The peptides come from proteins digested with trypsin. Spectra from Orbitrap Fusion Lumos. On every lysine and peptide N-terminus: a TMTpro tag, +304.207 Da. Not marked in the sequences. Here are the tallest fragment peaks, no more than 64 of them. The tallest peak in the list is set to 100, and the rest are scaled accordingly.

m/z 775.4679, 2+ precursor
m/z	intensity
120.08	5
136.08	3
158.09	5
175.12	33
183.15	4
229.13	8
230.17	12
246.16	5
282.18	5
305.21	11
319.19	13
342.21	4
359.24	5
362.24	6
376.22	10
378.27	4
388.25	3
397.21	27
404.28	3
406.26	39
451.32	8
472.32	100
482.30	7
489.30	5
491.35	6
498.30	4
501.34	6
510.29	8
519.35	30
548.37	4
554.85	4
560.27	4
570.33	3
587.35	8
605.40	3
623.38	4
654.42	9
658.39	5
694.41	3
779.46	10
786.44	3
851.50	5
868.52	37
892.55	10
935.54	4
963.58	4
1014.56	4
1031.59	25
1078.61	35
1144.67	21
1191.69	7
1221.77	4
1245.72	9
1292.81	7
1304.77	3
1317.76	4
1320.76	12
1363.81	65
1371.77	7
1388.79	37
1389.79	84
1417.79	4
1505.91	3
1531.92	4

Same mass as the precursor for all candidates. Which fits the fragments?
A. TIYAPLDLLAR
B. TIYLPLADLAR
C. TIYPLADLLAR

Candidate C. Matched fragment ions of the b and y series: 14 for A, 12 for B and 17 for C.

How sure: very high, 99%
What each peak is:
175.12	y1
246.16	y2
359.24	y3
472.32	y4
587.35	y5
658.39	y6
868.52	y8
1031.59	y9
1144.67	y10
406.26	b1
519.35	b2
779.46	b4
892.55	b5
963.58	b6
1078.61	b7
1191.69	b8
1304.77	b9
158.09	y1-17
229.13	y2-17
342.21	y3-17
570.33	y5-17
851.50	y8-17
1014.56	y9-17
501.34	b2-18
378.27	a1
491.35	a2
654.42	a3
282.18	int. PLA
397.21	int. PLAD
510.29	int. PLADL
623.38	int. PLADLL
136.08	imm(Y)
305.21	intact tag